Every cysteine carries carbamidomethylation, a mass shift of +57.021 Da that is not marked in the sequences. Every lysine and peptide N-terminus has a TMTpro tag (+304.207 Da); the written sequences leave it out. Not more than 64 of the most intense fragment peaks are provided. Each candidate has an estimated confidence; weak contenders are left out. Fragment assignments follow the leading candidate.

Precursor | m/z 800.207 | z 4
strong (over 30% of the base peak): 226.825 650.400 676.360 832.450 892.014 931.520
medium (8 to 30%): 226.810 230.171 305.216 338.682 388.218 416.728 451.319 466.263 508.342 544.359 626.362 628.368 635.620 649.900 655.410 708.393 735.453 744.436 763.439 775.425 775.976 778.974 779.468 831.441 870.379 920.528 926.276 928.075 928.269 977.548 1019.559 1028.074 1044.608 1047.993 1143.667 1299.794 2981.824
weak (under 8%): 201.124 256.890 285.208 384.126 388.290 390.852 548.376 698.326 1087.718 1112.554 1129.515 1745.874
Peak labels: y1 451.319, y2 508.342, y3 655.410, y4 1087.718, y4²⁺ 544.359, y6 1299.794, y6²⁺ 650.400, y8²⁺ 735.453, y9²⁺ 778.974, y11²⁺ 892.014, y12²⁺ 920.528, y13²⁺ 977.548, y14²⁺ 1028.074, b4 676.360, b5 775.425, b6 832.450, b7 931.520, b8 1044.608, b9 1143.667, y14-NH3²⁺ 1019.559, int. VT 201.124, whole tag 305.216
First choice: NEGAVGVIVTNGPESGLPDKFGK (confidence 99%)
Chemical formula: C124[13C]21H236N30[15N]6O43 | Intensity explained: 57% | Protein match: Component of the Tol biopolymer transport system (Bd2053, Q6MLF8) | Species: Bdellovibrio bacteriovorus | Measured neutral mass: 3196.799 Da | Residues whose order the peaks leave open: N1-A4, P13-E14, G16-L17, P18-D19

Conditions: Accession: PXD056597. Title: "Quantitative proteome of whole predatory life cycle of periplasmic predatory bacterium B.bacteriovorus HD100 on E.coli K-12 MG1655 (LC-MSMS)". Taxonomy: Bdellovibrio bacteriovorus HD100. The sample: strain: HD100 and K-12 MG1655; material: cell pellet; genotype: wild type; medium: Ca/HEPES buffer. The proteins were cleaved with trypsin. Source instrument: Orbitrap Fusion Lumos.